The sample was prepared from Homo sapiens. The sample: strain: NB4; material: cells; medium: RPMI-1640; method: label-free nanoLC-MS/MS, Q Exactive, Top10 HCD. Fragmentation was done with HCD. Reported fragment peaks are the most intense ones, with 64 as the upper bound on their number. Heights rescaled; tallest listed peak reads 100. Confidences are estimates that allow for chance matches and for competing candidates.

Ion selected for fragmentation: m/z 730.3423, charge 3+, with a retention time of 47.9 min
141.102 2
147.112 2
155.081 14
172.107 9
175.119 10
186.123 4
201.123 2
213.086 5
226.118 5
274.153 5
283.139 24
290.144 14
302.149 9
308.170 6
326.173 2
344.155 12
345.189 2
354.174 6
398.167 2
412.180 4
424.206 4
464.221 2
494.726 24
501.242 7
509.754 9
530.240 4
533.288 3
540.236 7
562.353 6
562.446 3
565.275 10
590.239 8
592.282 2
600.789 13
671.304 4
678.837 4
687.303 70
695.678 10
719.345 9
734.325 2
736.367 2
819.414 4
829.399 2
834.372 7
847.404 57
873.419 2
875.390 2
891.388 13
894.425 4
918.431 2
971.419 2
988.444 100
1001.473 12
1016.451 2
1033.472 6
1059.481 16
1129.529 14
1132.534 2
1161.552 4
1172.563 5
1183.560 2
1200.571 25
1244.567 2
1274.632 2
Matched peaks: y10 (988.44) | y7 (687.30) | b8 (847.40) | b12 (1200.57) | PQG internal (283.14) | y10 2+ (494.73) | y11 (1059.48) | y2 (290.14) | b11 (1129.53) | PG internal (155.08) | b12 2+ (600.79) | y9 (891.39) | y7 2+ (344.16) | b10 (1001.47) | b11 2+ (565.28) | y1 (175.12) | PGF internal (302.15) | b7 (719.35) | y8 (834.37) | PQGEQ internal (540.24) | b10 2+ (501.24) | b3 (308.17) | PGQA internal (354.17) | PQ internal (226.12) | y11 2+ (530.24) | y14 2+ (671.30) | PQGE internal (412.18) | b8 2+ (424.21) | PGGAD internal (398.17) | y13 (1244.57) | y10-NH3 (971.42) | b12-NH3 2+ (592.28) | b9-NH3 2+ (464.22) | b8-H2O (829.40)
Top candidate: IGHPQGEQPGQAPGFPGGADDR picked at isotope +1
Estimated confidence: 0.90
Runners-up: none found
Modifications: none | Molecular formula: C93H138N30O32 | Cleavages seen: 12 of 21 | Species: Homo sapiens